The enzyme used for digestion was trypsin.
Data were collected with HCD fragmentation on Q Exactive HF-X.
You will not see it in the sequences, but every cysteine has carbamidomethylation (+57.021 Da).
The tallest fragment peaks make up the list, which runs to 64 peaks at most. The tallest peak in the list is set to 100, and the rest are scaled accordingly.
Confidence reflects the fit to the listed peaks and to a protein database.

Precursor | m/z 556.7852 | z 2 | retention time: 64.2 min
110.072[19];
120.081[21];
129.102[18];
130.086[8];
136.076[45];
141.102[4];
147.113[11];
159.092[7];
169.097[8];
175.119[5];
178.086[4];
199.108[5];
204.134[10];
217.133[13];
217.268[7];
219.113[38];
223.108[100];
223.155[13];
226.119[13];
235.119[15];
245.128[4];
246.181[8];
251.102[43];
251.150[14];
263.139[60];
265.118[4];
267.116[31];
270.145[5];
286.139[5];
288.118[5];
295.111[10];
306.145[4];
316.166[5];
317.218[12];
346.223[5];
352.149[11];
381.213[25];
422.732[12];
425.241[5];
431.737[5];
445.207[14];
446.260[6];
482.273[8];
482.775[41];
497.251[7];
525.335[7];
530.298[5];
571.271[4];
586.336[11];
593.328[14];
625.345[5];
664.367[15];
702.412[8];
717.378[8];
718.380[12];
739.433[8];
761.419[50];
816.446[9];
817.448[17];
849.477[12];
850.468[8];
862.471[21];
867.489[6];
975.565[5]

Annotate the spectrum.
y1 (147.113) | y2 (204.134) | y3 (317.218) | y4 (446.260) | y5 (593.328) | y6 (664.367) | y7 (761.419) | y7^2 (381.213) | y8 (862.471) | y8^2 (431.737) | b2 (251.102) | b3 (352.149) | y1-18 (129.102) | y1-17 (130.086) | y8-18^2 (422.732) | a2 (223.108) | int. PA-28 (141.102) | int. PA (169.097) | int. TP (199.108) | int. AF (219.113) | int. YT (265.118) | int. TPA (270.145) | int. PAF (316.166) | int. PAFE (445.207) | Imm-F (120.081) | Imm-Y (136.076)

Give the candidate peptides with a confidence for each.
- SYTPAFELGK: 0.99

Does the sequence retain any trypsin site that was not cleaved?
It has none.

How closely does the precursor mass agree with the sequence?
Calculation gives m/z 556.7848, hence an error of +0.8 ppm.